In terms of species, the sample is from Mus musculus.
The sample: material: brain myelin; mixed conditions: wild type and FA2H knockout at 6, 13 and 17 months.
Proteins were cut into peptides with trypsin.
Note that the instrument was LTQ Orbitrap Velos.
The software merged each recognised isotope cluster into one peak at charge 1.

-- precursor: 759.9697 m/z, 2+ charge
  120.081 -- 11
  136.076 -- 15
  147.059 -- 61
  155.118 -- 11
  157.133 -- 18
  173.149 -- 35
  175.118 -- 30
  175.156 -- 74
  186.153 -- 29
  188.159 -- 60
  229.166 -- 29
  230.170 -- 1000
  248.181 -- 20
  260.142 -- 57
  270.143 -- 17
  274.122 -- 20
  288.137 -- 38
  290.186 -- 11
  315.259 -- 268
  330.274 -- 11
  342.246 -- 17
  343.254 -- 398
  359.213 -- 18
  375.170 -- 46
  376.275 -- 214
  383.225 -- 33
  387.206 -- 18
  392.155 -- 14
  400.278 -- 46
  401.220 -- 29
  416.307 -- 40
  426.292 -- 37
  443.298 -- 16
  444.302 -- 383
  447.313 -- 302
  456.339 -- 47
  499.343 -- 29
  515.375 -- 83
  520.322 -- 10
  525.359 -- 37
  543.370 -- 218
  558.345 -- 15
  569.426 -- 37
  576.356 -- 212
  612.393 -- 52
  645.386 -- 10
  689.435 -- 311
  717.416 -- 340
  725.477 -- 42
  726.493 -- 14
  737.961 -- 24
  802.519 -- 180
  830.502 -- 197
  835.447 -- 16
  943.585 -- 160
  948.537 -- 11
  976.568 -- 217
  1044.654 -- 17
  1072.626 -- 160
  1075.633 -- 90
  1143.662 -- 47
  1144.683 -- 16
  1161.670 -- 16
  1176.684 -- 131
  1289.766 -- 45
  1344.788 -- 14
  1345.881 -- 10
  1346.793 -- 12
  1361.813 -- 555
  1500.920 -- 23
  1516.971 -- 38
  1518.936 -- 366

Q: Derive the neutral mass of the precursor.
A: 1517.925 Da, found by subtracting 1.00728 from the m/z and multiplying the difference by 2.

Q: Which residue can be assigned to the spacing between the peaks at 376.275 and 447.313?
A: The difference is 71.038, which corresponds to alanine (A), residue mass 71.037.

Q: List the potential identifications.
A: (+229.16)-LTVC(+71.04)ILEAK(+229.16)
Probability: 99%
Close rivals: none found

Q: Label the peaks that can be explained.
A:
* 230.170 = whole tag
* 260.142 = int C(+71.04)I-28
* 274.122 = int VC(+71.04)
* 288.137 = int C(+71.04)I
* 315.259 = a1
* 343.254 = b1
* 375.170 = int TVC(+71.04)
* 376.275 = y1
* 387.206 = int VC(+71.04)I
* 401.220 = int C(+71.04)IL
* 416.307 = a2
* 426.292 = b2-18
* 444.302 = b2
* 447.313 = y2
* 515.375 = a3
* 525.359 = b3-18
* 543.370 = b3
* 558.345 = y3-18
* 576.356 = y3
* 689.435 = y4
* 717.416 = b4
* 802.519 = y5
* 830.502 = b5
* 943.585 = b6
* 976.568 = y6
* 1072.626 = b7
* 1075.633 = y7
* 1143.662 = b8
* 1176.684 = y8
* 1518.936 = prec